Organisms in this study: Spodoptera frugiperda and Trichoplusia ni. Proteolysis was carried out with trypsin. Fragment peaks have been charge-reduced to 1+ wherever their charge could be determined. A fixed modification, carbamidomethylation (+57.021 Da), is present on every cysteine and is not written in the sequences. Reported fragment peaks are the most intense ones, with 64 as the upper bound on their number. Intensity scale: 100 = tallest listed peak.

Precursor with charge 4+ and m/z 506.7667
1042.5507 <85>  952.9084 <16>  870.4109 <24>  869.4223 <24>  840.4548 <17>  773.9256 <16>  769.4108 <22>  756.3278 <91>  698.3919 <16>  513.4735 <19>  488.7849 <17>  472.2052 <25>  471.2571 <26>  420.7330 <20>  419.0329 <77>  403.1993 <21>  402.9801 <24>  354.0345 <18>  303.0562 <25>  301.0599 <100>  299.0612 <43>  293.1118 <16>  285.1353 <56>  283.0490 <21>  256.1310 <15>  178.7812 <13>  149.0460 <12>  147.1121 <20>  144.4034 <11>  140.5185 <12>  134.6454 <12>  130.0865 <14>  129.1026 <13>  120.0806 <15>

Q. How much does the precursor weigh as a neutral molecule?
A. It is 2023.038 Da, since (m/z − 1.00728) × 4 gives that value.

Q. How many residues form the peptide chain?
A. Length: 19 residues.

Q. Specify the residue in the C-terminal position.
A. The residue is lysine (K).

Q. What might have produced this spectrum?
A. FHPTASDLLTTAAHDLSVK - very strong, 99%

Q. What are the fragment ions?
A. 147.11 y1+ | 698.39 y6+ | 769.41 y7+ | 840.45 y8+ | 420.73 y8++ | 471.26 y9++ | 1042.55 y10+ | 285.14 b2+ | 756.33 b7+ | 869.42 b8+ | 129.10 y1-H2O+ | 130.09 y1-NH3+ | 472.21 int. PTASD | 120.08 imm F

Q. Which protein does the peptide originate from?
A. Coronin (SFRICE_010396, A0A2H1UZY6, Spodoptera frugiperda), residues 1081 to 1099; number of other genes with the same peptide: 2.

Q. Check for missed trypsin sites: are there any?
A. Count: 0.

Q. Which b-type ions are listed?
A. b2, b7 and b8.